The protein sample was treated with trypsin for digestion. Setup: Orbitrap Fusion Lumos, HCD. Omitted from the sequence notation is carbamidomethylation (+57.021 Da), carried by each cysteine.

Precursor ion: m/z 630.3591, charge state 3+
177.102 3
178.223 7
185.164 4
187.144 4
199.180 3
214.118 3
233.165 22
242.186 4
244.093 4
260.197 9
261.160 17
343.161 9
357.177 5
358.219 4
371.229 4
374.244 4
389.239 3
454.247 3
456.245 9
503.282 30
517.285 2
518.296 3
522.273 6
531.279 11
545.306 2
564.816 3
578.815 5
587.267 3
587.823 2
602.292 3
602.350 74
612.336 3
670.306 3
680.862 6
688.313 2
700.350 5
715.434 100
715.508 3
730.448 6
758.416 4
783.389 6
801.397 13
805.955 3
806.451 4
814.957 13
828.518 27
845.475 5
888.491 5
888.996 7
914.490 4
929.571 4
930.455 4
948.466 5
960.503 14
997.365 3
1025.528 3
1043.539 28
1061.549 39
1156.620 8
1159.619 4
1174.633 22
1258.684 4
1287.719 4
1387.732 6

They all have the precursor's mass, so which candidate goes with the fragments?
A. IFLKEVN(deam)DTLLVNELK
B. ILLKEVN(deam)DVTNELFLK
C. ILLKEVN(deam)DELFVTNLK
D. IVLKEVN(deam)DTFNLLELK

Candidate A. Number of matched b and y ions: 24 for A, 2 for B, 4 for C and 4 for D.

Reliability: very high
Fragment matches: 214.118: internal VN, 233.165: a2, 242.186: y2-18, 244.093: internal NE, 260.197: y2, 261.160: b2, 343.161: internal VNE, 357.177: internal NEL, 358.219: y6^2+, 371.229: y3-18, 374.244: b3, 389.239: y3, 456.245: internal LVNE, 503.282: y4, 518.296: internal FLKE, 522.273: b9-18^2+, 531.279: b9^2+, 578.815: b10-18^2+, 587.823: b10^2+, 602.350: y5, 715.434: y6, 730.448: b6, 758.416: y13^2+, 805.955: y14-18^2+, 806.451: y14-18^2+ isotope, 814.957: y14^2+, 828.518: y7, 845.475: b7, 888.491: y15^2+, 888.996: y15^2+ isotope, 929.571: y8, 960.503: b8, 1043.539: b9-18, 1061.549: b9, 1156.620: b10-18, 1159.619: y10, 1174.633: b10, 1258.684: y11, 1287.719: b11, 1387.732: y12